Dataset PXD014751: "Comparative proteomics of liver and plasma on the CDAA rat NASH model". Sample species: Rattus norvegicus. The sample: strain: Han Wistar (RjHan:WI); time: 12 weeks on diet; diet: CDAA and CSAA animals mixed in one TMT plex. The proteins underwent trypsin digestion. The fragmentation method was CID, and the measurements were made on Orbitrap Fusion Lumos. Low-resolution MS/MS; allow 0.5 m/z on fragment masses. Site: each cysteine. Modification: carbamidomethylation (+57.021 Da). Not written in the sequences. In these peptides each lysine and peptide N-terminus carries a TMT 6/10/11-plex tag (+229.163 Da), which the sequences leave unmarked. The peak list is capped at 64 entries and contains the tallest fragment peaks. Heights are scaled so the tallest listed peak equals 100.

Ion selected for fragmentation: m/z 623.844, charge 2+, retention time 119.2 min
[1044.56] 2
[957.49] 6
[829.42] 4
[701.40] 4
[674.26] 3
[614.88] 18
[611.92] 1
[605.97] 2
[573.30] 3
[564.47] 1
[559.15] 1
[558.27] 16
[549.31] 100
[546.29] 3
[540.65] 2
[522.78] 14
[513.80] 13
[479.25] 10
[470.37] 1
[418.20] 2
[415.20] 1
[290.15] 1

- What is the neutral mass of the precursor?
  1245.673 Da, obtained as 2 × (m/z − 1.00728).

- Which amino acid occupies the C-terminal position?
  L/I, that is, leucine or isoleucine.

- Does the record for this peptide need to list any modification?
  None.

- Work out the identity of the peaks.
  m/z 290.15: y3
m/z 546.29: y5
m/z 674.26: y6
m/z 573.30: b3
m/z 701.40: b4
m/z 829.42: b5
m/z 957.49: b6
m/z 1044.56: b7
m/z 614.88: precursor-H2O++

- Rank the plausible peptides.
  TEIQQQSAL, high, 99%

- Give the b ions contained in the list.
  b3, b4, b5, b6 and b7.

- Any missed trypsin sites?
  No missed cleavages.

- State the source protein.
  Signal recognition particle receptor subunit alpha (Srpra, Q3KRC3), residues 96 to 104.